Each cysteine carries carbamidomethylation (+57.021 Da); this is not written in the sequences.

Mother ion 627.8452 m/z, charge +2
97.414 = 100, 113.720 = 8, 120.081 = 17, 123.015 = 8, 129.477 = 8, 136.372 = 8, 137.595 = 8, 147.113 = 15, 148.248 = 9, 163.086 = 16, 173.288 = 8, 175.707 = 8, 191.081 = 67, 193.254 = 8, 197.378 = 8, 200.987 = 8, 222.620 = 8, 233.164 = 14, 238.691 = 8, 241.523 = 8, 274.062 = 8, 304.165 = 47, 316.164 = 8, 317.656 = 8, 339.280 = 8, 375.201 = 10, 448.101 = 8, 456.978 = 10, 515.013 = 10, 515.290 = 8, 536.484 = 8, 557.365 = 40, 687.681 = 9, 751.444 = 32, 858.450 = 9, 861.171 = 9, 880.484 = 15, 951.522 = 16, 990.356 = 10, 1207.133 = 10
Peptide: [Carbamyl]-FIAEGHPLSLK, strong
Modifications: carbamylation on the N-terminus
Chemical formula: C58H91N15O16
Monoisotopic mass: 1253.6768 Da
Matched intensity: 44%
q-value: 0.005
Residues the ladder does not order: G5-H6, P7-L10
Peak identities: {"imm(F)": 120.08, "y1+": 147.11, "a1+": 163.09, "b1+": 191.08, "b2+": 304.17, "b3+": 375.20, "y5+": 557.37, "y7+": 751.44, "y8+": 880.48, "y9+": 951.52}

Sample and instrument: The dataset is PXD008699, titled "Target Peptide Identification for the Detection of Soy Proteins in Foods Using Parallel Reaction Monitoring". Sampled organism(s): Glycine max. Peptides were produced with trypsin as the protease. Precursors were fragmented using HCD; instrument: Q Exactive.